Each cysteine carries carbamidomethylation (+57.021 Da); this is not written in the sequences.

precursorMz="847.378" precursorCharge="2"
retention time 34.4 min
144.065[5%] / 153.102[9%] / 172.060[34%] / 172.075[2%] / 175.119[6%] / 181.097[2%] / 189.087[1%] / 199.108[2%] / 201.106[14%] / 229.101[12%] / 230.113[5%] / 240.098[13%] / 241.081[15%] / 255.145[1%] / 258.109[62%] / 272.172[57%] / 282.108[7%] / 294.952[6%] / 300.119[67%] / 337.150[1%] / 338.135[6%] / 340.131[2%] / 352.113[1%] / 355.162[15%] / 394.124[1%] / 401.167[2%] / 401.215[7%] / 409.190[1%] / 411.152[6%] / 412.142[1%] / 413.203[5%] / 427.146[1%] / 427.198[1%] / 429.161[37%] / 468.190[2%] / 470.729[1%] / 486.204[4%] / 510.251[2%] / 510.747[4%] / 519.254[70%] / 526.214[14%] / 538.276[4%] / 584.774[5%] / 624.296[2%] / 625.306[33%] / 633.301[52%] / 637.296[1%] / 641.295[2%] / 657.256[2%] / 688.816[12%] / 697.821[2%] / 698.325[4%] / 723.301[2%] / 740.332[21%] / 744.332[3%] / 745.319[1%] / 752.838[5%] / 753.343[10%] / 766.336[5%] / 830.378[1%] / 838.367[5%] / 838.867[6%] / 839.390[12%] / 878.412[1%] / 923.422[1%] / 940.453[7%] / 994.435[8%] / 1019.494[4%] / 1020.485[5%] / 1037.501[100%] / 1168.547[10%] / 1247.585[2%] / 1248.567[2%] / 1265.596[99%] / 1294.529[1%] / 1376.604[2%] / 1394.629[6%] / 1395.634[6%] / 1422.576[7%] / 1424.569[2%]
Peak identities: 144.065 -> a1 | 172.060 -> b1 | 175.119 -> y1 | 181.097 -> internal-PT-H2O | 199.108 -> internal-PT | 201.106 -> internal-PM-CO | 229.101 -> internal-PM | 230.113 -> internal-QE-CO | 240.098 -> internal-QE-H2O | 255.145 -> y2-NH3 | 258.109 -> internal-QE | 272.172 -> y2 | 282.108 -> b2-H2O | 300.119 -> b2 | 337.150 -> internal-QEP-H2O | 355.162 -> internal-QEP | 401.167 -> a3 | 401.215 -> y3 | 411.152 -> b3-H2O | 413.203 -> internal-PTVD | 427.198 -> internal-PMPT | 429.161 -> b3 | 470.729 -> y8^2+ | 486.204 -> internal-QEPM | 510.251 -> y9-H2O^2+ | 519.254 -> y9^2+ | 526.214 -> b4 | 538.276 -> y4 | 584.774 -> y10^2+ | 624.296 -> y11-H2O^2+ | 625.306 -> y5 | 633.301 -> y11^2+ | 637.296 -> internal-PTVDSH | 641.295 -> internal-PMPTVD | 657.256 -> b5 | 688.816 -> y12-H2O^2+ | 697.821 -> y12^2+ | 723.301 -> y6-NH3 | 740.332 -> y6 | 753.343 -> y13-NH3^2+ | 838.367 -> p-H2O^2+ | 838.867 -> p-NH3^2+ | 923.422 -> y8-NH3 | 940.453 -> y8 | 1019.494 -> y9-H2O | 1037.501 -> y9 | 1168.547 -> y10 | 1247.585 -> y11-H2O | 1248.567 -> y11-NH3 | 1265.596 -> y11 | 1394.629 -> y12 | 1395.634 -> y12 M+1 | 1422.576 -> b12
Candidate peptides:
1. (ac)-EQEPMPTVDSHEPR | very strong
Modified residues: acetylation on the N-terminus
Chemical formula: C70H108N20O27S
Theoretical neutral mass: 1692.7413 Da
Intensity explained: 89%
Bonds covered: 12 of 13
From protein: Jupiter microtubule associated homolog 2 (JPT2, Q9H910)
Protein positions: 153-166
Taxon: Homo sapiens
Order not fixed by the main ion series: T7-V8

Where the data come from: Species sampled: Homo sapiens. The protease used was trypsin. Precursors were fragmented using HCD.